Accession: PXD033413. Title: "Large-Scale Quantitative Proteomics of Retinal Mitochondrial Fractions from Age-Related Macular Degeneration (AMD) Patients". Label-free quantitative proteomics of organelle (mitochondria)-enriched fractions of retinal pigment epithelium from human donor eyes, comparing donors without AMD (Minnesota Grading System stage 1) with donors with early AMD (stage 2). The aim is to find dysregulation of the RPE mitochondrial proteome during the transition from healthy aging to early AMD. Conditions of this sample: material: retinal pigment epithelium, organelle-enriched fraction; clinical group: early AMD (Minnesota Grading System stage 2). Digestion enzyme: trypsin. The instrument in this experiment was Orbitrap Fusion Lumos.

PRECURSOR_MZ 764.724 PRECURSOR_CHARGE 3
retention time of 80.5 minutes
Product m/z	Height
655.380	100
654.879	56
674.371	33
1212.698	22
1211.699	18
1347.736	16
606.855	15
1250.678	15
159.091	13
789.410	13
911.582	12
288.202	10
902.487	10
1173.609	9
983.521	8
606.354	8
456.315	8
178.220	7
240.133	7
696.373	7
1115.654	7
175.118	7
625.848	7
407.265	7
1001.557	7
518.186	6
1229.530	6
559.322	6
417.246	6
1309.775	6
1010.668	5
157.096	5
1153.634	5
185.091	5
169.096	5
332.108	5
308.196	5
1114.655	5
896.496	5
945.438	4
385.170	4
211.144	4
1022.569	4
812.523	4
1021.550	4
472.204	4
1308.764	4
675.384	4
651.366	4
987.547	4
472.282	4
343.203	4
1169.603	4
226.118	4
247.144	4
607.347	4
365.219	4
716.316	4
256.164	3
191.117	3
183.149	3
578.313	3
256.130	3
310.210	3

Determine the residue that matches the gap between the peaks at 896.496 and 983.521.
The observed gap, 87.025, agrees with the residue mass of serine (S), 87.032.

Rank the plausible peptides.
SPSAEFSPAAPPGISSIHSPSLR
How sure: 99%

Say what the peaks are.
ion	m/z
a2	157.10
y1	175.12
b2	185.09
int(PAA)	240.13
int(PSA)	256.13
y2	288.20
int(PPGI)	365.22
int(PSAE)	385.17
b5	472.20
y4	472.28
y5	559.32
y12++	625.85
y13++	674.37
y6	696.37
y8	896.50
y18-NH3++	902.49
b10	945.44
y9	983.52
y11	1153.63
y12	1250.68
y13	1347.74
Probable second peptide in the scan: DTDWVVVKEPVIK (2+), giving b3 332.11, y4 456.32, b4 518.19, y7 812.52